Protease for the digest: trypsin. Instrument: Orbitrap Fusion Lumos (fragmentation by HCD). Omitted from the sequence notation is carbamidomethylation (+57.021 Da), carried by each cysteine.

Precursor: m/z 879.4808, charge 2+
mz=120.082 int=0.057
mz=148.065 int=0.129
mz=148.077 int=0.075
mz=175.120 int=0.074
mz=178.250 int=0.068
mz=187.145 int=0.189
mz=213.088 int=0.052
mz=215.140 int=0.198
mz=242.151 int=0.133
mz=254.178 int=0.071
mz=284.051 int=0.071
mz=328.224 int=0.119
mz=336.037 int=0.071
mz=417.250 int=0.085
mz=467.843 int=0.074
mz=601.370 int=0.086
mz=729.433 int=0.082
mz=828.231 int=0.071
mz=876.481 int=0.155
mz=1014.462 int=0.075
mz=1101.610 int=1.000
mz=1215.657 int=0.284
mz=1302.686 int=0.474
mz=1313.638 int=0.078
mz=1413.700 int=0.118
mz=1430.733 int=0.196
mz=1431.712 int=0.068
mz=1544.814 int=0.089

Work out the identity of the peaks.
175.120 -> y1 +R, 417.250 -> y3 +IE, 601.370 -> y5 +AL, 729.433 -> y6 +Q, 1101.610 -> y9 +PQF, 1215.657 -> y10 +N, 1302.686 -> y11 +S, 1430.733 -> y12 +Q, 215.140 -> b2 +TI, 328.224 -> b3 +I, 1413.700 -> y12-NH3, 187.145 -> a2, 242.151 -> internal IQ, 120.082 -> imm F

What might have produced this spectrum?
TIIQSNPQFQALIER, 0.99

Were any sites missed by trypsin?
No.